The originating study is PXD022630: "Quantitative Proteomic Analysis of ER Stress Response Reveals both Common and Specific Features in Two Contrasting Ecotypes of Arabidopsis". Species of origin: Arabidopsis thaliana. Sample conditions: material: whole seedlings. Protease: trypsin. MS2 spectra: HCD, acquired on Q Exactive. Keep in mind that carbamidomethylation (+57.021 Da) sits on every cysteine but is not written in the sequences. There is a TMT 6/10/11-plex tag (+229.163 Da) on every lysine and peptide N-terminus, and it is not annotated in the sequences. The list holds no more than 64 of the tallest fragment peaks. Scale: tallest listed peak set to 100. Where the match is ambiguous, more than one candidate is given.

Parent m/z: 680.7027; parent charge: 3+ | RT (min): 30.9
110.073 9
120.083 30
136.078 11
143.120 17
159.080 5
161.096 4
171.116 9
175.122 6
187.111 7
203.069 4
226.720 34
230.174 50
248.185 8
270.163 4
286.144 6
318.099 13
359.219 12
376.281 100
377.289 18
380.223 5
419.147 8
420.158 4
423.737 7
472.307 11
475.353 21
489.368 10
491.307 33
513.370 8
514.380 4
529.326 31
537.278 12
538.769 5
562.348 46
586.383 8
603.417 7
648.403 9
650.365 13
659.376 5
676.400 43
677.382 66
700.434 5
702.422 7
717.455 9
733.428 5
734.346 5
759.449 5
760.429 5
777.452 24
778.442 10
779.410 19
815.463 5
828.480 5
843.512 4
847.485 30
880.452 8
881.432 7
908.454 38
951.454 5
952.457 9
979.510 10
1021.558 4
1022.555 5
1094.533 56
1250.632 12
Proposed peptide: FCLEEISSQNQVK (very strong)
Calculated mass: 2039.0763 Da
Explained intensity: 34%
Residues the ladder does not order: F1-C2, I6-Q9
Fragment ions: 120.083: immonium F; 230.174: cleaved tag; 376.281: y1; 377.289: y1 13C; 475.353: y2; 537.278: b2; 586.383: y3-NH3; 603.417: y3; 650.365: b3; 700.434: y4-NH3; 717.455: y4; 779.410: b4; 880.452: a5; 908.454: b5